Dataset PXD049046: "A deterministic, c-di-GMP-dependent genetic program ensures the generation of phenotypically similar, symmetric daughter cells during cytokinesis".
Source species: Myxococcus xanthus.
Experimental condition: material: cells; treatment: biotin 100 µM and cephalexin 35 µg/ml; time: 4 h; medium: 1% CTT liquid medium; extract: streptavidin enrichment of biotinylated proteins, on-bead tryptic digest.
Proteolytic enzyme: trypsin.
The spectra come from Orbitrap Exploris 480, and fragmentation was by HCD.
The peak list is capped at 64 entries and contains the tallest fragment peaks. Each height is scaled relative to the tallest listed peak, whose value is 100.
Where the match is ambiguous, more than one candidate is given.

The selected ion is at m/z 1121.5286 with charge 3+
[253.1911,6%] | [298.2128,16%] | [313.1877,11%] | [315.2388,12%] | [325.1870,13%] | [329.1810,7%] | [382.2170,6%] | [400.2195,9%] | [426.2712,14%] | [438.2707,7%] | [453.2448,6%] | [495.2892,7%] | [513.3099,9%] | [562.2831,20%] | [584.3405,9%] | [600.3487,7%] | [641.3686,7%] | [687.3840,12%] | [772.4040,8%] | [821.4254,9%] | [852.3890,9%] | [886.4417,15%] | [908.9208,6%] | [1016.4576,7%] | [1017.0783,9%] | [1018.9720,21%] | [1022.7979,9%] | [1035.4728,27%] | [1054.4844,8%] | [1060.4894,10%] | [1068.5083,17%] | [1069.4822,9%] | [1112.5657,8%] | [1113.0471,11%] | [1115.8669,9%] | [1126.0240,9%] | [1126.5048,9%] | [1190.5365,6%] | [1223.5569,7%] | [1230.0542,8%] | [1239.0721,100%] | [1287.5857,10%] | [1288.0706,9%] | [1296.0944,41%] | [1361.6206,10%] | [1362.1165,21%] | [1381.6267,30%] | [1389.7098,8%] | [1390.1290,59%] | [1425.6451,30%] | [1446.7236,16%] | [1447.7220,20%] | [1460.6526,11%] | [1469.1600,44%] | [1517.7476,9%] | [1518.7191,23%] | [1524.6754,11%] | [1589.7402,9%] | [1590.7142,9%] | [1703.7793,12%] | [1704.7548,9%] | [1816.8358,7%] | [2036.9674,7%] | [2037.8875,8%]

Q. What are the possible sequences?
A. LALQSAGMNPEDVGYINAHGTSTPFNDANETK
Est. probability: 0.99

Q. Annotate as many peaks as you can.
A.
1239.0721	y23++
1390.1290	y26++
1469.1600	y28++
1296.0944	y24++
1381.6267	y13
1425.6451	y27++
1035.4728	y9
1018.9720	y19++
1362.1165	y25++ 13C
562.2831	y5
1068.5083	y20++
298.2128	b3
886.4417	b9
426.2712	b4
1703.7793	y16
313.1877	int(ALQ)
1524.6754	y29-NH3++
1460.6526	y28-NH3++
1361.6206	y25++
1287.5857	y24-NH3++
1589.7402	y15
1126.0240	y21++
513.3099	b5
400.2195	int(ALQS)
1115.8669	p-NH3+++
852.3890	y16++
584.3405	b6
772.4040	b8
1230.0542	y23-H2O++
1816.8358	y17
2036.9674	y19
495.2892	b5-H2O
329.1810	int(LQS)
1223.5569	y11
641.3686	b7
908.9208	y17++
1190.5365	y22++

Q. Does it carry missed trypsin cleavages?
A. The peptide contains none.

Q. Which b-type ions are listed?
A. b3, b4, b5, b6, b7, b8 and b9.

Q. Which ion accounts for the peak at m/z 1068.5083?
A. The signal at m/z 1068.5083 is annotated y20++: the last 20 residues (VGYINAHGTSTPFNDANETK), charge 2+.